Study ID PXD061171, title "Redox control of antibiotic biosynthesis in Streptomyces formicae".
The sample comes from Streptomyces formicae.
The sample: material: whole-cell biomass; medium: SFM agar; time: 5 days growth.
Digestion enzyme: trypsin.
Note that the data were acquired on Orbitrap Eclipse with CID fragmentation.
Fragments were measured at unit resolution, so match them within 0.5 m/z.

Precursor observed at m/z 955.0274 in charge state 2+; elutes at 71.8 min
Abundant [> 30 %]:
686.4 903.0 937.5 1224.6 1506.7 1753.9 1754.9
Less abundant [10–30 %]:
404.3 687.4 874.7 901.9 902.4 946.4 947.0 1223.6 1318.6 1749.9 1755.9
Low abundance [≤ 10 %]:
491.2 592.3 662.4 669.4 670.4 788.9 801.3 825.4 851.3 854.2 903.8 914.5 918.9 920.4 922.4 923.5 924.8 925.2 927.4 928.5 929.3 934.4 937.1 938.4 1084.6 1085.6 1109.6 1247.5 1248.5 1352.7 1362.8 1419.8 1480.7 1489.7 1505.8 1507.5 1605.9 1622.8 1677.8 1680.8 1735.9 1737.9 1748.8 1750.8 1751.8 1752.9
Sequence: [TMTpro]-VSGNYGLLDQQAALR
Estimated confidence: fairly confident
Not ruled out: -
Modifications: a TMTpro tag on the N-terminus
Bonds covered: 7 of 14
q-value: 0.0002
Explained peaks:
686.4 y6+
801.3 y7+
914.5 y8+
1084.6 y10+
1247.5 y11+
1505.8 y14+
404.3 b1+
491.2 b2+
662.4 b4+
825.4 b5+
1223.6 b9+
669.4 y6-NH3+
947.0 precursor-NH3++
687.4 y6+ iso1